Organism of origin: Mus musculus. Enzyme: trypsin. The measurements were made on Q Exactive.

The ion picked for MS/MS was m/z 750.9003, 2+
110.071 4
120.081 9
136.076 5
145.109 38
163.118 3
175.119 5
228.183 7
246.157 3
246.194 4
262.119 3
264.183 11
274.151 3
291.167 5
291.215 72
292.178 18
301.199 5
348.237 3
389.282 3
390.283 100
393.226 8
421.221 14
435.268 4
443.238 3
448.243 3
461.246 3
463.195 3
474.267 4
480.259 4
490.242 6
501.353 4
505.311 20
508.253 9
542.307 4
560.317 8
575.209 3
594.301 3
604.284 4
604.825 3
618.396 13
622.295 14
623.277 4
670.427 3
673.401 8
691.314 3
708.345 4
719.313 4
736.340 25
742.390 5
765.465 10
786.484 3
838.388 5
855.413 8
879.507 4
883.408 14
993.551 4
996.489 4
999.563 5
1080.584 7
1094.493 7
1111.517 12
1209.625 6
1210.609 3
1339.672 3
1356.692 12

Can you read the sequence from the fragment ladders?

The neutral mass of the precursor (m/z 750.9003, 2+) is 1499.786 Da.

Series: y; read from: C-terminus; start: water plus a proton (19.018):
y1 291.215: +272.197 = K(+144.10)
y2 390.283: +99.068 = V
y3 505.311: +115.028 = D
y4 618.396: +113.085 = L/I
y5 765.465: +147.069 = F
y6 879.507: +114.042 = N
y7 993.551: +114.044 = N
y8 1080.584: +87.033 = S
y9 1209.625: +129.041 = E
Interval from the last y ion to the full peptide (MH+): 291.17 = F with the terminal +144.10

b series, read from the N-terminus, beginning at a proton (1.007):
b1 292.178: +291.171 = F with the terminal +144.10
b2 421.221: +129.043 = E
b3 508.253: +87.032 = S
b4 622.295: +114.042 = N
b5 736.340: +114.045 = N
b6 883.408: +147.068 = F
b7 996.489: +113.081 = L/I
b8 1111.517: +115.028 = D
Gap between the last b ion and the whole peptide (MH+, less water): 371.27 = a gap, perhaps K(+144.10) + V

Matched peptide: (+144.10)-FESNNFLDVK(+144.10). Calculated mass: 1499.786 Da. Caveat: nothing in these steps tells L from I.

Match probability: 99%
Peak identities:
  390.283 y2
  291.215 y1
  145.109 whole tag
  736.340 b5
  505.311 y3
  292.178 b1
  421.221 b2
  883.408 b6
  622.295 b4
  618.396 y4
  1111.517 b8
  264.183 a1
  765.465 y5
  508.253 b3
  120.081 imm F
  393.226 a2
  855.413 a6
  1080.584 y8
  1094.493 b8-NH3
  490.242 b3-H2O
  1209.625 y9
  742.390 parent-NH3++
  879.507 y6
  604.284 b4-H2O
  993.551 y7
  719.313 b5-NH3
  708.345 a5
  996.489 b7
  480.259 a3
  594.301 a4
  463.195 internal-SNNF
  262.119 internal-NF